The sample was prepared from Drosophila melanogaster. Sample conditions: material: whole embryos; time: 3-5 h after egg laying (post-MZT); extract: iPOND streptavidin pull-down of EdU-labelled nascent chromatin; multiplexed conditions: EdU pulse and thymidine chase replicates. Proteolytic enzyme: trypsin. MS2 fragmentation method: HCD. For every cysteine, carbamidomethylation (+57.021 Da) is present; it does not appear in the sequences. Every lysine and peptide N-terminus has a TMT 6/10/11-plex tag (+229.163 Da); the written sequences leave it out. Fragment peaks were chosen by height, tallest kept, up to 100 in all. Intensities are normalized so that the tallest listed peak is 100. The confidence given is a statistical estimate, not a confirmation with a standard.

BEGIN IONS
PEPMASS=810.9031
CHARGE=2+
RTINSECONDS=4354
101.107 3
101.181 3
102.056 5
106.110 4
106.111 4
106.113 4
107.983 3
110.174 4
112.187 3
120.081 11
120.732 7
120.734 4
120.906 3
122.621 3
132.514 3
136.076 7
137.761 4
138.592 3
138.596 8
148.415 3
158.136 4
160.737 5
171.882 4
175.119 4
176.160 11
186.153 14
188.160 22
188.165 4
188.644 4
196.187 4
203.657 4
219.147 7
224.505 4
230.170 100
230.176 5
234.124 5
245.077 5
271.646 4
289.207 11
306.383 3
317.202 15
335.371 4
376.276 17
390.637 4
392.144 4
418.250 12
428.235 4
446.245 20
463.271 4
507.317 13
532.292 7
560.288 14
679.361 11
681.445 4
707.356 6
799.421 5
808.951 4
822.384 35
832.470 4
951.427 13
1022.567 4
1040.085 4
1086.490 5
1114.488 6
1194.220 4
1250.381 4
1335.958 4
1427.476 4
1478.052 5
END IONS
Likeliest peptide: SENFDEYMK
Probability: 0.99
Modified residues: only the fixed ones; Calculated monoisotopic mass: 1619.7907 Da; Matched intensity: 58%; Bond coverage: 8 of 8; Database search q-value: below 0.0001; Protein match: Fatty acid-binding protein, muscle (fabp, Q8INK3); Residues: 13-21; Precursor neutral mass: 1619.792 Da; Order not fixed by the main ion series: none
Matched peaks: imm(E) at 102.056; imm(F) at 120.081; imm(Y) at 136.076; whole tag at 230.170; a1 at 289.207; b1 at 317.202; y1 at 376.276; internal FDE at 392.144; a2 at 418.250; b2-H2O at 428.235; b2 at 446.245; y2 at 507.317; a3 at 532.292; b3 at 560.288; a4 at 679.361; b4 at 707.356; y4 at 799.421; b5 at 822.384; b6 at 951.427; a7 at 1086.490; b7 at 1114.488